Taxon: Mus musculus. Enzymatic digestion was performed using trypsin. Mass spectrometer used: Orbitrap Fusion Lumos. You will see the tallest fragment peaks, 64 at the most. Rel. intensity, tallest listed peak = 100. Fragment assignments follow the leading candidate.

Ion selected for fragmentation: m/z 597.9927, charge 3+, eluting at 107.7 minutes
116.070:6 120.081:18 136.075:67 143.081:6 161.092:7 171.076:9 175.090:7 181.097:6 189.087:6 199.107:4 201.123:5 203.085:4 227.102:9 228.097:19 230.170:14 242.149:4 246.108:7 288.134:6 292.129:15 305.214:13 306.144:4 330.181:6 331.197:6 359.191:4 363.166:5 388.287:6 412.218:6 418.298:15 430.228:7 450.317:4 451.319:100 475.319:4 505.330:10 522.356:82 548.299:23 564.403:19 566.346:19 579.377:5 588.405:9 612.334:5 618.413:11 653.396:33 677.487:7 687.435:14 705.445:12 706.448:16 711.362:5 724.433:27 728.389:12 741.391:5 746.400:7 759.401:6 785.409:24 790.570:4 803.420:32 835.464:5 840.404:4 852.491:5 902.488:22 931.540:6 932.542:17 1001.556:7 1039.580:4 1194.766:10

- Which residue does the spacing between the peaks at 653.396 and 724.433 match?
  Delta = 71.037; match: alanine (A) (residue mass 71.037).

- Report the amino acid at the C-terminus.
  Lysine, symbol K.

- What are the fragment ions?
  * 451.32 = y1
* 522.36 = y2
* 653.40 = y3
* 724.43 = y4
* 852.49 = y5
* 189.09 = b2
* 246.11 = b3
* 359.19 = b4
* 430.23 = b5
* 505.33 = y2-NH3
* 835.46 = y5-NH3
* 171.08 = b2-H2O
* 228.10 = b3-H2O
* 412.22 = b5-H2O
* 759.40 = b8-H2O
* 161.09 = a2
* 331.20 = a4
* 175.09 = AM-CO internal
* 201.12 = SL internal
* 203.09 = AM internal
* 242.15 = GLA internal
* 288.13 = AFS-H2O internal
* 292.13 = YQ internal
* 306.14 = AFS internal
* 363.17 = YQA internal
* 120.08 = immonium F
* 136.08 = immonium Y
* 305.21 = intact tag

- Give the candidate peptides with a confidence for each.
    STGLAFSLYQAMAK(+304.21) (prob. 99%)